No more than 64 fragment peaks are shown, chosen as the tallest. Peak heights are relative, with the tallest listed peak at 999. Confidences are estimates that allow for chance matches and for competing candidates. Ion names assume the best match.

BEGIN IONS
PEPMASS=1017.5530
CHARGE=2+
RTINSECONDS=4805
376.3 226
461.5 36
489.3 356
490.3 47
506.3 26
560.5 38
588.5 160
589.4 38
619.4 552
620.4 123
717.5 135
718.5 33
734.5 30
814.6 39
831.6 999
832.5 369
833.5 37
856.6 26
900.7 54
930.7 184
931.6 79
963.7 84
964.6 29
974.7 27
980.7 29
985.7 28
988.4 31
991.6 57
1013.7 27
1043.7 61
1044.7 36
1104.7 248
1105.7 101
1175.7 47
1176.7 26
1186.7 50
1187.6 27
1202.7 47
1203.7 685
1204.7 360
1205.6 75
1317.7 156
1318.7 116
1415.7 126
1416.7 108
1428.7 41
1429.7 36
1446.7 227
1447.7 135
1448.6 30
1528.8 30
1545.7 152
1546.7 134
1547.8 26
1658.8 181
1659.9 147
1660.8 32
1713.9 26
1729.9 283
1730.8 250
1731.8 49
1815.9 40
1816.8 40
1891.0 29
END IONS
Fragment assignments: y3 = 506.3, y4 = 619.4, y5 = 734.5, y7 = 930.7, y8 = 1043.7, y9 = 1203.7, y10 = 1317.7, y11 = 1446.7, y12 = 1545.7, y13 = 1658.8, b1 = 376.3, b3 = 588.5, b4 = 717.5, b6 = 991.6, b7 = 1104.7, b10 = 1415.7, y11-H2O = 1428.7, b5-NH3 = 814.6, b12-NH3 = 1729.9, a2 = 461.5, a3 = 560.5, a8 = 1175.7, b2 or y3-NH3 = 489.3, b5 or y6 = 831.6, b3 isotope = 589.4, y4 isotope = 620.4, b4 isotope = 718.5, y7 isotope = 931.6, y8 isotope = 1044.7, b7 isotope = 1105.7, y9 isotope = 1204.7, y10 isotope = 1318.7, b10 isotope = 1416.7, y11 isotope = 1447.7, y12 isotope = 1546.7, y13 isotope = 1659.9, b12-NH3 isotope = 1730.8
Sequences that fit:
1) [+304.2054]-ALVENC[+57.0215]LVPDLW[+31.9898]IR - 0.85
Elemental formula: C84[13C]7H148N23[15N]O26S | Calculated monoisotopic mass: 2033.0923 Da | Share of listed intensity explained: 83% | Precursor neutral mass: 2033.091 Da | Residues whose order the peaks leave open: V8-P9, W12-R14

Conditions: Source organism: Rattus rattus. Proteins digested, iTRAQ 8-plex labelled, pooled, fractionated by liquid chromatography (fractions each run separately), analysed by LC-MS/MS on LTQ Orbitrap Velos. Sample conditions: material: INS-1E insulinoma cells; strain: INS-1E. Peptides were produced with trypsin as the protease. Spectra from LTQ Orbitrap Velos, fragmentation method CID. Fragments were measured at unit resolution, so match them within 0.5 m/z.